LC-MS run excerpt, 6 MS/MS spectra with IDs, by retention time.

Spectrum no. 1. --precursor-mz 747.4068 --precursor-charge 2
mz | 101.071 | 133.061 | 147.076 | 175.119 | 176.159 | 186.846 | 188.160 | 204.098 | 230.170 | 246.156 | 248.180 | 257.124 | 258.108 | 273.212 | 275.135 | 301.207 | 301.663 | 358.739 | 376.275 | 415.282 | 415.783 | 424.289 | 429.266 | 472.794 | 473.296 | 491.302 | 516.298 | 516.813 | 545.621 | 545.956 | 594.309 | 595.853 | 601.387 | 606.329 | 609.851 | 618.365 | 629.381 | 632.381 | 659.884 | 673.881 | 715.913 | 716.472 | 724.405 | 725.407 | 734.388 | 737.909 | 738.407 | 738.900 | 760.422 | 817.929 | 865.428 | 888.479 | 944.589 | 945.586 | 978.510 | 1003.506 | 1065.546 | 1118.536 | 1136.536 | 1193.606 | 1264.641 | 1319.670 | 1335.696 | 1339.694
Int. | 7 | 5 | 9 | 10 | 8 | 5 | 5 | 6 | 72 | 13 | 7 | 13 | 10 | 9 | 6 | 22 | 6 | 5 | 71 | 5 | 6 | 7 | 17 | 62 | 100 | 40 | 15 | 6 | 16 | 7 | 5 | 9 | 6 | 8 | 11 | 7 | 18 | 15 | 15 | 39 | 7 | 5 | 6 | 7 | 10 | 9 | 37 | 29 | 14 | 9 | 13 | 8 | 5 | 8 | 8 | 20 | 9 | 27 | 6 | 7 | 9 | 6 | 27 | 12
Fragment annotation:
  101.071 imm Q
  230.170 intact tag
  273.212 a1
  301.207 b1
  376.275 y1
  429.266 b2
  473.296 y2-H2O
  491.302 y2
  516.298 b3
  601.387 a4
  606.329 y3
  629.381 b4
  734.388 y4
  738.407 precursor-H2O++
  760.422 b5
  865.428 y5
  888.479 b6
  978.510 y6
  1003.506 b7
  1065.546 y7
  1118.536 b8
  1193.606 y8
Potential peptides:
1) (tmt)-AQSLMQDDK(tmt) (prob. 0.99)
Modified residues: a TMT 6/10/11-plex tag on the N-terminus and a TMT 6/10/11-plex tag on K9
Molecular formula: C57[13C]8H110N14[15N]2O21S
Bond coverage: 8 of 8
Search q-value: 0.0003
Taxon: Oceanidesulfovibrio marinus
Measured neutral mass: 1492.799 Da

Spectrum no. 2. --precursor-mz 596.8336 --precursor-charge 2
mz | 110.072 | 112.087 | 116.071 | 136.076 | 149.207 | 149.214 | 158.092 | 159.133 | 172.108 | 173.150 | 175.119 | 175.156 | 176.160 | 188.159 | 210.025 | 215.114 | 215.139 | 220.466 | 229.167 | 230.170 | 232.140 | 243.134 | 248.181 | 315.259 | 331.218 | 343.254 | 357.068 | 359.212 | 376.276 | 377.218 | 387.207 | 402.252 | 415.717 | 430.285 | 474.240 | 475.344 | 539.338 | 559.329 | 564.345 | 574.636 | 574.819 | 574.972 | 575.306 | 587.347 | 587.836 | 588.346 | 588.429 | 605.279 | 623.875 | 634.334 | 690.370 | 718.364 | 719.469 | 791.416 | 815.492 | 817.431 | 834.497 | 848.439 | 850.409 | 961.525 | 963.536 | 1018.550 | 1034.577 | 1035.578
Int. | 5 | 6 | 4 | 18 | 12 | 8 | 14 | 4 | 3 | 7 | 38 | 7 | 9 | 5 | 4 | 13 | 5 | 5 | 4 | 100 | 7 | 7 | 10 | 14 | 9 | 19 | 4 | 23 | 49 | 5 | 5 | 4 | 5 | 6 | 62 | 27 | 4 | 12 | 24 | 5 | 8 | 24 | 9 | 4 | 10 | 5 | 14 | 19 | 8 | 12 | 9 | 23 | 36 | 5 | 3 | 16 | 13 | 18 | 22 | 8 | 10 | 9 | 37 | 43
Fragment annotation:
  112.087 imm R-NH3
  158.092 y1-NH3
  175.119 y1
  215.114 y2-NH3
  230.170 intact tag
  232.140 y2
  315.259 a1
  343.254 b1
  430.285 b2
  559.329 b3
  634.334 y6
  690.370 b4
  791.416 b5
  848.439 b6
  850.409 y8
  961.525 b7
  1018.550 b8
Potential peptides:
1) (tmt)-ISEMTGIGR (prob. 0.99)
Modified residues: a TMT 6/10/11-plex tag on the N-terminus
Molecular formula: C47[13C]4H90N13[15N]O16S
Bond coverage: 8 of 8
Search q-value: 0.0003
Taxon: Oceanidesulfovibrio marinus
Measured neutral mass: 1191.653 Da

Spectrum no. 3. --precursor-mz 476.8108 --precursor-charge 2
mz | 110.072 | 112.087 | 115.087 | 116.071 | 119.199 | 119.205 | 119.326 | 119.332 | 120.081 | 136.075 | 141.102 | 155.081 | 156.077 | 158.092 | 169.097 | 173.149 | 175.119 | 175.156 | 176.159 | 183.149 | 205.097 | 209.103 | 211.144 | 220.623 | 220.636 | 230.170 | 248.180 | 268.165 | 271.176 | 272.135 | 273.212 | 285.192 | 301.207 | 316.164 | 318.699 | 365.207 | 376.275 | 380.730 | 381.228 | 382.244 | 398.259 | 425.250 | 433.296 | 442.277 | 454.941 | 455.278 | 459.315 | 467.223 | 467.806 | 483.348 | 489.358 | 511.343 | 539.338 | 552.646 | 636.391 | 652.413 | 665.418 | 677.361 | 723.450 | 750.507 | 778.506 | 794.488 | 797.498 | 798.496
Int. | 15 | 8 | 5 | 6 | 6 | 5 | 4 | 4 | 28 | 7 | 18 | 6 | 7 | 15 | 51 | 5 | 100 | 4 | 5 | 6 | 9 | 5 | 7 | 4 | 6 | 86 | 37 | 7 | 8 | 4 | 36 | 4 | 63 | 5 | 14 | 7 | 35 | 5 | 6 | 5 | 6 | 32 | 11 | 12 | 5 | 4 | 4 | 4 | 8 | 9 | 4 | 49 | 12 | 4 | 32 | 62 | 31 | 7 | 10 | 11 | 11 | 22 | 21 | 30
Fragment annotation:
  112.087 imm R-NH3
  155.081 int. PG
  158.092 y1-NH3
  175.119 y1
  183.149 int. PL-CO
  211.144 int. PL
  230.170 intact tag
  268.165 int. LPG
  271.176 y2-NH3
  273.212 a1
  301.207 b1
  398.259 b2
  425.250 y4-NH3
  442.277 y4
  467.806 precursor-H2O++
  483.348 a3
  511.343 b3
  652.413 y6
  665.418 b5
  750.507 a6
  778.506 b6
Potential peptides:
1) (tmt)-APLPGLR (prob. 0.95)
Modified residues: a TMT 6/10/11-plex tag on the N-terminus
Molecular formula: C41[13C]4H78N11[15N]O10
Bond coverage: 5 of 6
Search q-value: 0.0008
Measured neutral mass: 951.607 Da

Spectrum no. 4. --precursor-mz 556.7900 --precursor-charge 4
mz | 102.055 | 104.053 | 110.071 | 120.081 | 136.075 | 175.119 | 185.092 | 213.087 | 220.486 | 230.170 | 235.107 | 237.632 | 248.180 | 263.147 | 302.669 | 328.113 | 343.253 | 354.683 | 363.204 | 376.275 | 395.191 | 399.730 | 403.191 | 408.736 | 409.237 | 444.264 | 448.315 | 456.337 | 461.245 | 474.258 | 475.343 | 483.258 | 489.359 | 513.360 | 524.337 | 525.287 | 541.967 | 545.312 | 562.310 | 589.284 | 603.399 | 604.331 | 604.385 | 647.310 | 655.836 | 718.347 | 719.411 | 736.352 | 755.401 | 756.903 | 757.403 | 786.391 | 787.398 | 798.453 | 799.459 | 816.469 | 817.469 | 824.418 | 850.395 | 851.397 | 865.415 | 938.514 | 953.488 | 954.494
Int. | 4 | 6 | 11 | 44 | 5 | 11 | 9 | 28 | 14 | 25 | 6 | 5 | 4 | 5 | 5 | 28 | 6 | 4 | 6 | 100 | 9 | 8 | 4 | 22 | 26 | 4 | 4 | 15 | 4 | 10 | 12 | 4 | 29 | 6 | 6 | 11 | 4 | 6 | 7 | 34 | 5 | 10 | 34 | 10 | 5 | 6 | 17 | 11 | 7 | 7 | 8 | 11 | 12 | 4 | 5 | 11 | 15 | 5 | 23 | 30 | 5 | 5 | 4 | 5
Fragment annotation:
  102.055 imm E
  104.053 imm M
  230.170 intact tag
  376.275 y1
  475.343 y2
  603.399 y3
  604.331 b3
Potential peptides:
1) (tmt)-M(ox)LNETMNDALNEQVK(tmt) (prob. 0.90)
Modified residues: a TMT 6/10/11-plex tag on the N-terminus, oxidation on M1 and a TMT 6/10/11-plex tag on K15
Molecular formula: C87[13C]8H160N22[15N]2O32S2
Bond coverage: 4 of 14
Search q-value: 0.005
Taxon: Oceanidesulfovibrio marinus
Measured neutral mass: 2223.131 Da

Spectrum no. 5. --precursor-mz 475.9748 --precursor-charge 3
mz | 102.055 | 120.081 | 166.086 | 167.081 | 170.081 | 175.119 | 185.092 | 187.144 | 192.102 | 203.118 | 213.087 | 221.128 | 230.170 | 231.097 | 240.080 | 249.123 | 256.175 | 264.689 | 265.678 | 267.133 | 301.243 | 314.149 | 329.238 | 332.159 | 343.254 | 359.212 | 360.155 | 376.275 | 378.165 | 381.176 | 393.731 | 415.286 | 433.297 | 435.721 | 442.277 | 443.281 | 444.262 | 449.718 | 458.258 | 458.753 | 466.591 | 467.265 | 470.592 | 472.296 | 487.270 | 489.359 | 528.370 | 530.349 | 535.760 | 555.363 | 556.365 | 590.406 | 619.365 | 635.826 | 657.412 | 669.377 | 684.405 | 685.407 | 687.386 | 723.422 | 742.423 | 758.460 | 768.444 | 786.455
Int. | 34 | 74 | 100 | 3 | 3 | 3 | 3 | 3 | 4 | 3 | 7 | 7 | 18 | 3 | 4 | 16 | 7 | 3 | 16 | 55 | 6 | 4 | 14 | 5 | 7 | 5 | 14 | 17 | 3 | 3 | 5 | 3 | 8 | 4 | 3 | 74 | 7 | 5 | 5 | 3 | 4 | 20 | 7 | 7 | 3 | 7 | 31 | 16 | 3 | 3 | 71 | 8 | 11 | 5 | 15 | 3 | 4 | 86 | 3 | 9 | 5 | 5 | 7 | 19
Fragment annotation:
  102.055 imm E
  230.170 intact tag
  343.254 b1
  376.275 y1
  489.359 y2
  590.406 y3
  723.422 b5
Potential peptides:
1) (tmt)-LPPGEITLK(tmt) (prob. 0.90)
Modified residues: a TMT 6/10/11-plex tag on the N-terminus and a TMT 6/10/11-plex tag on K9
Molecular formula: C61[13C]8H118N12[15N]2O17
Bond coverage: 5 of 8
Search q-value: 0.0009
Taxon: Oceanidesulfovibrio marinus
Measured neutral mass: 1424.903 Da

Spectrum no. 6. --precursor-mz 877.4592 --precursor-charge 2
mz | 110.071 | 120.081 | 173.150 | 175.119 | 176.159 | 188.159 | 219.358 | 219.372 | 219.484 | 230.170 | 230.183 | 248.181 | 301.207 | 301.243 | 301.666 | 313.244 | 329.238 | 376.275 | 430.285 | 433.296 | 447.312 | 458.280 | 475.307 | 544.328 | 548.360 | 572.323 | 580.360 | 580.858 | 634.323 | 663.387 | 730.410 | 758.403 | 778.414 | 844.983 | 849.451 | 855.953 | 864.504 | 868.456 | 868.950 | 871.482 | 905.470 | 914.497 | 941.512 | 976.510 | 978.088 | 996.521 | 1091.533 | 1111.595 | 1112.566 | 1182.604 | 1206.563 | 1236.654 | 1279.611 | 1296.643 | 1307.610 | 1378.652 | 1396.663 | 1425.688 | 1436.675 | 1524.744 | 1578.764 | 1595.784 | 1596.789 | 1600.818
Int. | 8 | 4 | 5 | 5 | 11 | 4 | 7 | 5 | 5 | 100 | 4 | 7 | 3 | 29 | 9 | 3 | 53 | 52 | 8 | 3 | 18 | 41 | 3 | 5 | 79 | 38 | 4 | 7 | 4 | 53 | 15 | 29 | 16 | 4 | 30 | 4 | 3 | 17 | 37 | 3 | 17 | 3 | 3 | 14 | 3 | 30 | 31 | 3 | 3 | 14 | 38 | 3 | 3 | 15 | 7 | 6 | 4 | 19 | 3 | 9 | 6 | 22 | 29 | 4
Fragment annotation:
  120.081 imm F
  230.170 intact tag
  301.243 a1
  329.238 b1
  376.275 y1
  430.285 a2
  447.312 y2
  458.280 b2
  544.328 a3
  548.360 y3
  572.323 b3
  663.387 y4
  730.410 a4
  758.403 b4
  778.414 y5
  849.451 y6
  868.456 precursor-H2O++
  868.950 precursor-NH3++
  905.470 b5
  976.510 b6
  996.521 y7
  1091.533 b7
  1182.604 y8
  1206.563 b8
  1279.611 y9-NH3
  1296.643 y9
  1307.610 b9
  1378.652 b10
  1425.688 y10
Potential peptides:
1) (tmt)-VENWFADDTAK(tmt) (prob. 0.99)
Modified residues: a TMT 6/10/11-plex tag on the N-terminus and a TMT 6/10/11-plex tag on K11
Molecular formula: C74[13C]8H122N16[15N]2O24
Bond coverage: 10 of 10
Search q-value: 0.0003
Taxon: Oceanidesulfovibrio marinus
Measured neutral mass: 1752.904 Da

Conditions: Sample origin: Oceanidesulfovibrio marinus. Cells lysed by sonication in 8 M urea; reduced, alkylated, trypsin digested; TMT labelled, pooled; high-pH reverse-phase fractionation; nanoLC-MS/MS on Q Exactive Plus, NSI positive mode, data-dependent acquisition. The sample: run type: fraction series; strain: CS1; material: cells. Protein cleavage by trypsin. Precursors were fragmented using HCD; instrument: Q Exactive Plus.